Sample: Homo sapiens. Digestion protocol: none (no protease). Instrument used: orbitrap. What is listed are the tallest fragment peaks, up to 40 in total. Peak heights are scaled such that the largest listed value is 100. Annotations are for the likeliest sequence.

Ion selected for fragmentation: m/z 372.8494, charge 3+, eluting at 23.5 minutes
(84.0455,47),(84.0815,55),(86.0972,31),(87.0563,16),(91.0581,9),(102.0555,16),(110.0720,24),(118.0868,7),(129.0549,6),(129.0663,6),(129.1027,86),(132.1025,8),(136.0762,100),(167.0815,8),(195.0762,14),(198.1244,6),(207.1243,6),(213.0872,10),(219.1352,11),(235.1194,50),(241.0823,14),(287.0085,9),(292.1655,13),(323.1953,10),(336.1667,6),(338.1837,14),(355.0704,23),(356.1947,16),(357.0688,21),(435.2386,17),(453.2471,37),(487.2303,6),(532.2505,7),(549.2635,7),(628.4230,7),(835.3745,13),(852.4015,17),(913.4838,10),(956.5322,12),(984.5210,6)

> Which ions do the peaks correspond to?
118.0868: y1; 219.1352: y2; 356.1947: y3; 453.2471: y4; 338.1837: y3-H2O; 435.2386: y4-H2O; 241.0823: b2-H2O; 532.2505: b4-H2O; 102.0555: a1; 336.1667: PHT internal; 84.0455: E-H2O immonium; 84.0815: K-NH3 immonium; 87.0563: N immonium; 110.0720: H immonium; 136.0762: Y immonium

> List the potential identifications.
EEYKNPHTV
Confidence in the match: secure, 99%
Alternatives: -

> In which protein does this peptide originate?
Phosphorylase b kinase regulatory subunit alpha, liver isoform (PHKA2, P46019), residues 382 to 390.

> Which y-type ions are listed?
y1, y2, y3 and y4.

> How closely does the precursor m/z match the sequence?
Calculation gives m/z 372.8489, hence an error of +1.5 ppm.